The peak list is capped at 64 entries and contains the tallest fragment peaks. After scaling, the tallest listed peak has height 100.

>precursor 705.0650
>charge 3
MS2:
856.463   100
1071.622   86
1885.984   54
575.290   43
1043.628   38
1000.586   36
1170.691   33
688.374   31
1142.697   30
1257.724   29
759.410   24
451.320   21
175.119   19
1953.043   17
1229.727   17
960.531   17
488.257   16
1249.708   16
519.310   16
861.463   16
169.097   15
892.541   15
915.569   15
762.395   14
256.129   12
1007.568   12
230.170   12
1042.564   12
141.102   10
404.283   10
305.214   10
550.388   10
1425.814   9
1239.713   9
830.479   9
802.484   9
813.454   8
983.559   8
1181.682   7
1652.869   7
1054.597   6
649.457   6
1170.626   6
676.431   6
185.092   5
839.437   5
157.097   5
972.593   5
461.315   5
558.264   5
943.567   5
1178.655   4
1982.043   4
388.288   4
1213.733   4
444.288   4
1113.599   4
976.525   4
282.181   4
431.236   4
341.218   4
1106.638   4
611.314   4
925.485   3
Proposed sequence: [+304.2071]-RPAGGSLGAVSPALSGGQAR (99%)
Chemical formula: C83[13C]7H154N28[15N]2O28 | Explained intensity: 71% | Backbone bonds with an ion: 13 of 19 | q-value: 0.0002 | Source protein: Ras-related protein Rab-12 (Rab12, P35283) | Residues: 10-29 | Order taken from the database: P2-S6, G17-A19
What each peak is: int PA-CO (141.102), int SP-CO (157.097), int PA (169.097), y1 (175.119), int SP (185.092), int SPA (256.129), int PAL (282.181), cleaved tag (305.214), int LGAV (341.218), y4 (431.236), b1 (461.315), y5 (488.257), y6-NH3 (558.264), y6 (575.290), y7 (688.374), y8 (759.410), a6 (802.484), b6 (830.479), y9-NH3 (839.437), y9 (856.463), a7 (915.569), y10-H2O (925.485), b7 (943.567), a8 (972.593), b8-NH3 (983.559), b8 (1000.586), y11 (1042.564), a9 (1043.628), b9-NH3 (1054.597), b9 (1071.622), y12 (1113.599), a10 (1142.697), y13 (1170.626), b10 (1170.691), a11 (1229.727), b11-H2O (1239.713), b11 (1257.724), b13 (1425.814), y19 (1652.869)

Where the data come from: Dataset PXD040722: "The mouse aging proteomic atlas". The sample was prepared from Mus musculus. Recorded for this sample: strain: C57BL/6J; genotype: wild type; mixed in run: ages 6, 15, 24 and 30 months. Proteolysis: trypsin. Data acquired on Orbitrap Fusion Lumos.